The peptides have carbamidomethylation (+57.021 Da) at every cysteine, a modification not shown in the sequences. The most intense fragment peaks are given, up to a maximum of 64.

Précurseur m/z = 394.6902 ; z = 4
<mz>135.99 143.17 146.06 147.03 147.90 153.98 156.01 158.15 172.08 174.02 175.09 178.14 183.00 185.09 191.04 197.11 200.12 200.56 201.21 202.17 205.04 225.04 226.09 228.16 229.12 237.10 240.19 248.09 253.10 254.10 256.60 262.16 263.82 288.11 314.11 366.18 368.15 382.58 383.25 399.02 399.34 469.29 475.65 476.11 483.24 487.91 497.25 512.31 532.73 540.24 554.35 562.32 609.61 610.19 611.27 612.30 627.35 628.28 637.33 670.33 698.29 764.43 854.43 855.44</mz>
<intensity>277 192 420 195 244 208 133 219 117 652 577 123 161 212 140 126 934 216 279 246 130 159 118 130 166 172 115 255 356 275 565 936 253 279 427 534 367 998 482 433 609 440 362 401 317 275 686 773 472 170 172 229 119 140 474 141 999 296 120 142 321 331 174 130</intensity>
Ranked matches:
1) GGPREPW(+31.99)HDIHSR | 85%
Calculated monoisotopic mass: 1574.7338 Da
Error: -1.4 ppm
Share of listed intensity explained: 40%
Neutral mass: 1574.732 Da
Fragment matches:
* 175.09 = y1
* 200.12 = y3^2+
* 262.16 = y2
* 368.15 = b4
* 382.58 = y6^2+
* 399.34 = y3
* 475.65 = b8^2+
* 497.25 = b5
* 512.31 = y4
* 532.73 = b9^2+
* 540.24 = y8^2+
* 627.35 = y5
* 628.28 = y5 isotope
* 764.43 = y6

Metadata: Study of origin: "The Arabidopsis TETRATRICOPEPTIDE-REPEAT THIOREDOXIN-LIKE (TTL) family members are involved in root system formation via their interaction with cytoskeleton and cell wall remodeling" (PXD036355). The sample analysed here came from Arabidopsis thaliana. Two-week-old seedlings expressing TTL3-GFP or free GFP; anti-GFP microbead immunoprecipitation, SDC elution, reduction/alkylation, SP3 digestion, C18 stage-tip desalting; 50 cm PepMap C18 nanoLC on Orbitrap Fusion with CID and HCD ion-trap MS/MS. Experimental condition: material: seedlings (2-week-old); extract: anti-GFP immunoprecipitate. Protein digestion was performed with trypsin. The instrument was Orbitrap Fusion. Low-resolution MS/MS; allow 0.5 m/z on fragment masses.